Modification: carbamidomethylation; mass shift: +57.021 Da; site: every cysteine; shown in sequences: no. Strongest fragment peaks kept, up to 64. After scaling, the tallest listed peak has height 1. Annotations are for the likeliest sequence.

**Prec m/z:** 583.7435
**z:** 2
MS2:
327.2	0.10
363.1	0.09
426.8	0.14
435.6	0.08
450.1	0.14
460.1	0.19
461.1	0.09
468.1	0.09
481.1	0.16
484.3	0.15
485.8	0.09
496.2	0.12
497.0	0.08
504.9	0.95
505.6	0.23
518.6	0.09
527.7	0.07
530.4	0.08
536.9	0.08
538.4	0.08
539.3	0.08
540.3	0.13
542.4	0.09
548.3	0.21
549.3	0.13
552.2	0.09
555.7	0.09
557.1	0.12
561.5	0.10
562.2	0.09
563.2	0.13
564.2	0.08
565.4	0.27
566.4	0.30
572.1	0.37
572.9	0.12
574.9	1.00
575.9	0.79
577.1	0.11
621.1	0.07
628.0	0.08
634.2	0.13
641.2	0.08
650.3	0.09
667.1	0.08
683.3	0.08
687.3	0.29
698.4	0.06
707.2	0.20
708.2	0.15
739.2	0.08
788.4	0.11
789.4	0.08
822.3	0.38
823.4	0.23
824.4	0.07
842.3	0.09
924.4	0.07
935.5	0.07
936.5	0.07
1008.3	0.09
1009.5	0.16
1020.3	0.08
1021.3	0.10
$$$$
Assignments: 707.2: y6, 822.3: y7, 1008.3: y8, 504.9: y8++, 548.3: y9++, 460.1: b4, 1020.3: b9, 539.3: y9-H2O++, 327.2: b3-H2O, 574.9: precursor-H2O++, 823.4: y7 isotope
Putative IDs:
* ASWDMDNAEK [0.99]
Mass error: +1.2 ppm; Matched intensity: 34%; Cleavages seen: 5 of 9; Precursor neutral mass: 1165.472 Da; Order not shown by the fragments: M5-E9

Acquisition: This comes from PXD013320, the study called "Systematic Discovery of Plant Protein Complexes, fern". The biological source of the sample is Ceratopteris richardii. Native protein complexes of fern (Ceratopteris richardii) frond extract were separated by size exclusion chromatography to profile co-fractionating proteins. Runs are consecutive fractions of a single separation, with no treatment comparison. The sample: run type: fraction series; material: frond extract; extract: native extract, size exclusion chromatography. Digestion protease: trypsin. Spectra from Orbitrap Fusion. Fragment masses are of low resolution, good to about 0.5 m/z.